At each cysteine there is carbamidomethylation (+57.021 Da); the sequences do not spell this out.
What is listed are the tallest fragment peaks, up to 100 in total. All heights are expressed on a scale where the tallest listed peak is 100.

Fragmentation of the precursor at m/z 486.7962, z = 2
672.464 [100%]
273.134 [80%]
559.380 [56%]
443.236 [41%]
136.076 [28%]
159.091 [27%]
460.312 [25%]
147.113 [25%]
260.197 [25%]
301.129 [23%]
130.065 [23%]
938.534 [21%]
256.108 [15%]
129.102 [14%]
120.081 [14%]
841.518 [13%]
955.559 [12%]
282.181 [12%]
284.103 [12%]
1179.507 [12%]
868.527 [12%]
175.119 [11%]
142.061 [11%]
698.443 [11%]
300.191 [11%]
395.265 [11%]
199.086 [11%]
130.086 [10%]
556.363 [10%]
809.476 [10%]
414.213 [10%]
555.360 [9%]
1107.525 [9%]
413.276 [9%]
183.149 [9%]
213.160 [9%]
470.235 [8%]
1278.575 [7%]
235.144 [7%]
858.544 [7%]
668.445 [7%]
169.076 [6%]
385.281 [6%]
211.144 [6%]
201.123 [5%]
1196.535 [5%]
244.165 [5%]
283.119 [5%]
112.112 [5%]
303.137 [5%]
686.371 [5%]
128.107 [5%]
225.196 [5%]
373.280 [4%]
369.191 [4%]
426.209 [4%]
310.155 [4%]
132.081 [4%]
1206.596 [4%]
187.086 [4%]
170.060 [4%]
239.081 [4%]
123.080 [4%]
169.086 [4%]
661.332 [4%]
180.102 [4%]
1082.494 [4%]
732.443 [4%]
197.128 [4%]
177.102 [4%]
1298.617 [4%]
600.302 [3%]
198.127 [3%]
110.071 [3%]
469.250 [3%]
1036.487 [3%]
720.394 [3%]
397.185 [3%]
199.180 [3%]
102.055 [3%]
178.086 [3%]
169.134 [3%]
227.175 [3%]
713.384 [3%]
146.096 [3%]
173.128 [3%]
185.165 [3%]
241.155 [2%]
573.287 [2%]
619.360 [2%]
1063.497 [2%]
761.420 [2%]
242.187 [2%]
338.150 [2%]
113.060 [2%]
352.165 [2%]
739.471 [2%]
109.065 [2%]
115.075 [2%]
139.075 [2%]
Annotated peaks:
ion	m/z
y1 +K	147.113
y2 +I	260.197
y3 +I	373.280
y4 +S	460.312
y5 +V	559.380
y6 +L	672.464
y7 +W	858.544
b2 +NW	301.129
b3 +L	414.213
y1-H2O	129.102
y1-NH3	130.086
y2-H2O	242.187
y7-NH3	841.518
b2-H2O	283.119
b2-NH3	284.103
b3-NH3	397.185
a2	273.134
internal SI-CO	173.128
internal LV-CO	185.165
internal II-CO	199.180
internal SI	201.123
internal LV	213.160
internal II	227.175
internal LVS-H2O	282.181
internal LVS	300.191
internal LVSI	413.276
immonium W	159.091
Assignment: NWLVSIIK
Chance of being right: 99%
Other contenders: none in contention
Modifications: none | Formula: C47H77N11O11 | Theoretical neutral mass: 971.5804 Da | Share of listed intensity explained: 50% | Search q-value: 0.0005 | Measured neutral mass: 971.578 Da

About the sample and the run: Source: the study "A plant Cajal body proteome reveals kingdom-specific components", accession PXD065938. The sample is from Nicotiana benthamiana. Digestion: trypsin. Fragment m/z values are singly charged equivalents where a charge could be assigned, and as recorded otherwise.